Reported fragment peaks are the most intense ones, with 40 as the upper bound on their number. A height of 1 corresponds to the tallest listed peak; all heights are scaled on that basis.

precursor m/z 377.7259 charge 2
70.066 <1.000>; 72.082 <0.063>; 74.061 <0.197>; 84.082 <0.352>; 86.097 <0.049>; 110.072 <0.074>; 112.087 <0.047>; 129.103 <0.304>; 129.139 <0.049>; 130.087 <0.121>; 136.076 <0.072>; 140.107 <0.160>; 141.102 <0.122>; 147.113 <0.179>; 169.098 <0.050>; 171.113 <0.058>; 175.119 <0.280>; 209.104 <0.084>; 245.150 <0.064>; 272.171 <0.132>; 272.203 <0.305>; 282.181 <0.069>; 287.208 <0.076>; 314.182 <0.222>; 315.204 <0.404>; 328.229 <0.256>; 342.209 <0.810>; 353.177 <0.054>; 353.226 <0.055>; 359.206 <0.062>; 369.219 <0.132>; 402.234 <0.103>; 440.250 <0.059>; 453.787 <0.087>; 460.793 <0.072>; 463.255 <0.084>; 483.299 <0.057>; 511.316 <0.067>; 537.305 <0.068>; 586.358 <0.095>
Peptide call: APK(prop)SPAK (fairly confident, 90%)
Modifications: propionylation on K3
Precursor error: -1.6 ppm
Backbone bonds with an ion: 6 of 6
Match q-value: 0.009
Source protein: Histone H1.4 (H1-4, P10412)
Organism: Homo sapiens
Residues the ladder does not order: none
Matched peaks: 70.066: P immonium; 84.082: K-NH3 immonium; 129.103: y1-H2O; 130.087: y1-NH3; 141.102: a2; 147.113: y1; 169.098: b2; 282.181: internal PK(prop); 315.204: y3; 342.209: y6^2+; 369.219: parent-NH3^2+; 402.234: y4; 440.250: b4; 537.305: b5; 586.358: y5

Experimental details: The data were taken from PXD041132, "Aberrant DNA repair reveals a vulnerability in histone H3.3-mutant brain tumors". Organism of origin: Homo sapiens. Sample conditions: strain: U2OS; material: cells (histone gel bands from total extract). Protease for the digest: trypsin. Fragmentation by HCD; spectra measured on Q Exactive HF.